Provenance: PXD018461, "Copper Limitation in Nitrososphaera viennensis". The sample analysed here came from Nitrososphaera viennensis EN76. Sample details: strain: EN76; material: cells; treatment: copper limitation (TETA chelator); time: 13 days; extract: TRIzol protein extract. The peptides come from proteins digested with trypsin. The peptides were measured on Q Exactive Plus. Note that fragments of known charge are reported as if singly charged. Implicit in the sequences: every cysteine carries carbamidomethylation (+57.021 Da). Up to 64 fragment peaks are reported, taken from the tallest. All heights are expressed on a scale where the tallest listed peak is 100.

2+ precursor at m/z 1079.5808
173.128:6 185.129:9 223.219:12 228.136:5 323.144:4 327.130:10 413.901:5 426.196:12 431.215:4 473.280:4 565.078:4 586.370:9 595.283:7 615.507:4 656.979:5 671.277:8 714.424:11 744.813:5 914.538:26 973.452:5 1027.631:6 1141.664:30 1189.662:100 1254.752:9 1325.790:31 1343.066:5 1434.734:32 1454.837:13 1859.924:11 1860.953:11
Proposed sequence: SLETCLEALNLSIQLANIR (0.99)
Modified residues: only the fixed ones | Elemental formula: C92H160N26O31S | Precursor error: +0.3 ppm | Explained intensity: 37% | Backbone bonds with an ion: 10 of 18 | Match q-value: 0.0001 | Taxon: Nitrososphaera viennensis | Residues whose order the peaks leave open: S1-T4, C5-L6, S12-I13, A16-R19
Ion assignments:
y(12)	1325.790
y(10)	1141.664
y(8)	914.538
y(13)	1454.837
y(6)	714.424
y(11)	1254.752
y(5)	586.370
y(9)	1027.631
a(2)	173.128
y(4)	473.280
b(4)	431.215